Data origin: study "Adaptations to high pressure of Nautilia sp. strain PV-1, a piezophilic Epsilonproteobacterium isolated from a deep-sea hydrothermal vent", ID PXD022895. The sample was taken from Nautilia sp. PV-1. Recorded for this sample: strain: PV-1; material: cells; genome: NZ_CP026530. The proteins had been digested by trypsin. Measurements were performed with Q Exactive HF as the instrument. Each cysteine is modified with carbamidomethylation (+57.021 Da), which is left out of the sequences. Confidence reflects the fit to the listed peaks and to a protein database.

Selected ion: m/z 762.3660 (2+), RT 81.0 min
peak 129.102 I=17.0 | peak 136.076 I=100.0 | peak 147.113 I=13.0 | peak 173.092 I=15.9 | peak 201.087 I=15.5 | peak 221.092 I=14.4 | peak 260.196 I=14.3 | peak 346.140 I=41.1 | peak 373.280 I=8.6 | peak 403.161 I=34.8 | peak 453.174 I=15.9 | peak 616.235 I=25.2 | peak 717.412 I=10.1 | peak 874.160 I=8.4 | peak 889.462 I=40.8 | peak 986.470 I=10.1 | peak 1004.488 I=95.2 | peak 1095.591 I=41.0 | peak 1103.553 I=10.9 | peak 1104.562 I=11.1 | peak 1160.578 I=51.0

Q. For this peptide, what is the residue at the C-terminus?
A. It is lysine (K).

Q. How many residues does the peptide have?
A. Residue count: 14.

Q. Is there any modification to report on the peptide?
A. Nope.

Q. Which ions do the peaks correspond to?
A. 147.113: y1 +K; 260.196: y2 +L; 373.280: y3 +L; 717.412: y6 +NET; 889.462: y8 +GD; 1004.488: y9 +D; 1103.553: y10 +V; 1160.578: y11 +G; 201.087: b2 +EA; 129.102: y1-H2O; 986.470: y9-H2O; 346.140: b3-H2O; 403.161: b4-H2O; 173.092: a2; 221.092: int(YG); 136.076: Y immonium; 1104.562: y10 isotope

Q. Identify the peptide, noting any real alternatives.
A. {"EAYGVDGDNETLLK": "firm"}